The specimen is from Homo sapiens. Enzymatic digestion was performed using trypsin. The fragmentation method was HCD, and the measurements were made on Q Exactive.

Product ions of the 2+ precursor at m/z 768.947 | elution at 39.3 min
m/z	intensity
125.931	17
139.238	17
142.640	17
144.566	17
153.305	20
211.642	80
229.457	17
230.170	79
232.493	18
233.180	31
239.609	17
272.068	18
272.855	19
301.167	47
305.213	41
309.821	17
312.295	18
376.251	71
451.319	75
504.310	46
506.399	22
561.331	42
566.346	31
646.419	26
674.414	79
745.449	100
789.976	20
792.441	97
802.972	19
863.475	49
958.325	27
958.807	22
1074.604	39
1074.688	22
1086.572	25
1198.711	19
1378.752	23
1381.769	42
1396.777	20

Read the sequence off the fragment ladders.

For precursor m/z 768.947 and charge 2+: neutral mass 1535.879 Da.

The y ions, taken from the C-terminus, build up from water plus a proton (19.018):
y1 451.319: +432.301 = K(+304.21)
y2 566.346: +115.027 = D
y4 792.441: +226.095 = maybe E + P; order not shown
y5 863.475: +71.034 = A
From the end of the y ladder to the whole peptide (MH+): 673.41 = a gap of unknown composition

Series: b; read from: N-terminus; start: a proton (1.007):
b1 376.251: +375.244 = A with the terminal +304.21
b2 504.310: +128.059 = Q
b3 561.331: +57.021 = G
b4 674.414: +113.083 = L/I
b5 745.449: +71.035 = A
b? 1086.572: +341.123 = a gap of unknown composition
Subtract the last b ion from the whole peptide (MH+, less water): 432.30 = K(+304.21)

Combined: (+304.21)-AQGLA[226.095 Da]DK(+304.21). These steps give only the mass of each gap. Each L may be isoleucine.

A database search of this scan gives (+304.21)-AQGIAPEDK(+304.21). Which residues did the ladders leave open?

226.095 Da is PE, whose residues add up to 226.095.
The peptide's calculated mass is 1535.880 Da.

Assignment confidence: very high, 99%
Fragment annotation:
  745.45 b(5)
  792.44 y(4)
  674.41 b(4)
  451.32 y(1)
  376.25 b(1)
  863.48 y(5)
  504.31 b(2)
  561.33 b(3)
  305.21 whole tag
  566.35 y(2)
  646.42 a(4)
  1086.57 b(8)